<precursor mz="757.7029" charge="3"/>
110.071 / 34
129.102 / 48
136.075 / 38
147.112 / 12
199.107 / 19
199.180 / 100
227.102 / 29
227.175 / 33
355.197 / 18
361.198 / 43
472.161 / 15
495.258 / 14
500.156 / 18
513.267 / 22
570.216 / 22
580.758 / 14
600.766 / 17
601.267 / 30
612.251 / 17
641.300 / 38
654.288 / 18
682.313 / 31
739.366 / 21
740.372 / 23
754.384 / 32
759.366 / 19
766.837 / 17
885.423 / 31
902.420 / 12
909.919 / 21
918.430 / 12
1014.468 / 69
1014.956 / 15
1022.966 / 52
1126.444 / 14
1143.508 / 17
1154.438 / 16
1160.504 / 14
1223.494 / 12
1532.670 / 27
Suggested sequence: LLPEKGTPEYEEMINNHEK
How sure: 0.99
Chemical formula: C99H155N25O34S; Monoisotopic mass: 2270.0889 Da; Precursor mass error: -0.9 ppm; Backbone bonds with an ion: 9 of 18; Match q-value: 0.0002; Order not shown by the fragments: P3-E4, K5-T7, P8-Y10, N15-E18
Fragment annotation: 110.071 -> immonium H, 129.102 -> y1-H2O+, 136.075 -> immonium Y, 147.112 -> y1+, 199.107 -> int(TP), 199.180 -> a2+, 227.102 -> int(PE), 227.175 -> b2+, 355.197 -> int(PEK), 513.267 -> int(PEKGT), 641.300 -> y5+, 682.313 -> y17+++, 754.384 -> y6+, 759.366 -> b13++, 766.837 -> y12++, 885.423 -> y7+, 909.919 -> y15++, 1014.468 -> y8+, 1022.966 -> y17++, 1143.508 -> y9+, 1532.670 -> y12+

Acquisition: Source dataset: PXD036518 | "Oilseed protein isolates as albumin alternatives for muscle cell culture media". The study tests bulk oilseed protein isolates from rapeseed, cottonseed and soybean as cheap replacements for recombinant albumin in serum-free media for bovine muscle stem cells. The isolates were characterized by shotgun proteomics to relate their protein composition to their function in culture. The sample: organism: Glycine max; material: soybean protein isolate; extract: alkaline extraction, acid precipitation, soluble at pH 7.2, ultrafiltration 3 kDa. The digestion used trypsin. The mass spectrometer used was Orbitrap Exploris 480, with HCD as the fragmentation method.